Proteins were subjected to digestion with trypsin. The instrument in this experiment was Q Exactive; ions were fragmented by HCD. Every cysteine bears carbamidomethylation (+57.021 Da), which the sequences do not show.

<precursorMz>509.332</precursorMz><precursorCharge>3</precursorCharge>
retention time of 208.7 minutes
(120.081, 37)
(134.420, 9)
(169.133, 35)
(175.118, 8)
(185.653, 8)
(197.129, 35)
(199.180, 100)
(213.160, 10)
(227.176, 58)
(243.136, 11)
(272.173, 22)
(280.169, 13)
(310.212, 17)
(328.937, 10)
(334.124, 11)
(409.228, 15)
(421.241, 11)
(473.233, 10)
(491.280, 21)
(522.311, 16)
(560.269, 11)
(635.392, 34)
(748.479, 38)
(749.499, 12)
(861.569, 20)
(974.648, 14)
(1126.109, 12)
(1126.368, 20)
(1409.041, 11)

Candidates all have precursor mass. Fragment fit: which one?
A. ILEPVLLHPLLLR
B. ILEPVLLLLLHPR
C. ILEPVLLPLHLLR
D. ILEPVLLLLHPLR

Select B (ILEPVLLLLLHPR). b and y ions matched in the spectrum: 5 for A, 9 for B, 5 for C and 7 for D.

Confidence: high
Fragment ions:
- internal PV-CO, 169.133
- y1, 175.118
- internal PV, 197.129
- a2, 199.180
- internal VL, 213.160
- b2, 227.176
- y2, 272.173
- internal PVL, 310.212
- y3, 409.228
- y4, 522.311
- y5, 635.392
- y6, 748.479
- y7, 861.569
- y8, 974.648